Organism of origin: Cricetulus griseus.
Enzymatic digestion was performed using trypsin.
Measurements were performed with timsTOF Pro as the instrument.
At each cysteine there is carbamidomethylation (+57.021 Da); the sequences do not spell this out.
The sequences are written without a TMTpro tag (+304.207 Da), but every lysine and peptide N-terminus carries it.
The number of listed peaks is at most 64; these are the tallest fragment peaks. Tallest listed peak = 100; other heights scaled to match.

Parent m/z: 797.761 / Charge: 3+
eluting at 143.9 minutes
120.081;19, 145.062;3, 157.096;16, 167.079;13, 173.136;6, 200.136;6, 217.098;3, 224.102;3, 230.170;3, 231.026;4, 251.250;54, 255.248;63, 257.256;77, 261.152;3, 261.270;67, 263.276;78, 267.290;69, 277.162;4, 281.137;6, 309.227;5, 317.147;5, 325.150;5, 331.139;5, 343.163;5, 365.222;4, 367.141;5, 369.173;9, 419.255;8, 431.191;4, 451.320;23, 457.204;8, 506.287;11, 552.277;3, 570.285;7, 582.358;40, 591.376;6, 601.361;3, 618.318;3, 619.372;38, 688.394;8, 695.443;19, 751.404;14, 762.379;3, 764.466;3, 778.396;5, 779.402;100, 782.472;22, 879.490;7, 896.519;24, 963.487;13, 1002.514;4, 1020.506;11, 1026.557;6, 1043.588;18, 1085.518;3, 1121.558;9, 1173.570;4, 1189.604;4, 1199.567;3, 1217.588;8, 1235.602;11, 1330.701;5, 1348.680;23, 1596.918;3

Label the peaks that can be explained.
{"451.320": "y1 +K", "582.358": "y2 +M", "695.443": "y3 +L", "782.472": "y4 +S", "896.519": "y5 +N", "1043.588": "y6 +F", "419.255": "b1 +N", "506.287": "b2 +S", "619.372": "b3 +L", "779.402": "b4 +C", "963.487": "b6 +PS", "1020.506": "b7 +G", "1121.558": "b8 +T", "1235.602": "b9 +N", "1348.680": "b10 +I", "764.466": "y4-18", "879.490": "y5-17", "1026.557": "y6-17", "601.361": "b3-18", "762.379": "b4-17", "1217.588": "b9-18", "591.376": "a3", "751.404": "a4", "145.062": "int SG", "343.163": "int PSGT", "457.204": "int PSGTN", "570.285": "int PSGTNI", "120.081": "imm. F"}

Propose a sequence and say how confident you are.
NSLCPSGTNIFNSLMK
Confidence: secure, 99%

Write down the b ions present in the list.
b1, b2, b3, b4, b6, b7, b8, b9 and b10.

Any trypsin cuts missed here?
None were missed.

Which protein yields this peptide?
Tetraspanin (Cd81, G3HXZ3), residues 172 to 187.